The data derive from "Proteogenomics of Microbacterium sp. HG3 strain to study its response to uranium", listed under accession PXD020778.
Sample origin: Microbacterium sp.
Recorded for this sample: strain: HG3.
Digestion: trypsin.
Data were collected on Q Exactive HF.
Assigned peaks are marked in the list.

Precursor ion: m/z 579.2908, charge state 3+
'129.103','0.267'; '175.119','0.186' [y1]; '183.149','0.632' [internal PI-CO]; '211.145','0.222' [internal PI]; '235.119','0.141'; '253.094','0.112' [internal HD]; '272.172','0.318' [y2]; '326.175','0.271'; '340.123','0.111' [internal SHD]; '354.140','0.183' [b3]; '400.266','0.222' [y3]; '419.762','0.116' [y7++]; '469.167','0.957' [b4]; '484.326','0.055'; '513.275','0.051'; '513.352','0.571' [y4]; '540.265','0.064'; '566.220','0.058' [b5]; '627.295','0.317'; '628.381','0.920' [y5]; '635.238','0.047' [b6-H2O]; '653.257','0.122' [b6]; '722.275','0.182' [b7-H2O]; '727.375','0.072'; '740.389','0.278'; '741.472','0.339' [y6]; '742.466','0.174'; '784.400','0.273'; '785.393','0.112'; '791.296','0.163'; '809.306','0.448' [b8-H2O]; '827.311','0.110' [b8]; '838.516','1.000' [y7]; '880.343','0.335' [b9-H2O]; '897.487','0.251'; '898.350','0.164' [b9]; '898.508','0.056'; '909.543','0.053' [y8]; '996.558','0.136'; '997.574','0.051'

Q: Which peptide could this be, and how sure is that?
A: (+42.01)-SSHDPSSSAPIDIKPR
Confidence: confident, 99%

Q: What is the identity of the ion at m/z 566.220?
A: m/z 566.220 is due to b5, that is, the first 5 residues (SSHDP), charge 1+.

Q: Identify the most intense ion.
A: What appears at m/z 838.516 is y7, namely the last 7 residues (PIDIKPR), charge 1+.

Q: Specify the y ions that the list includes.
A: y1, y2, y3, y4, y5, y6, y7 and y8.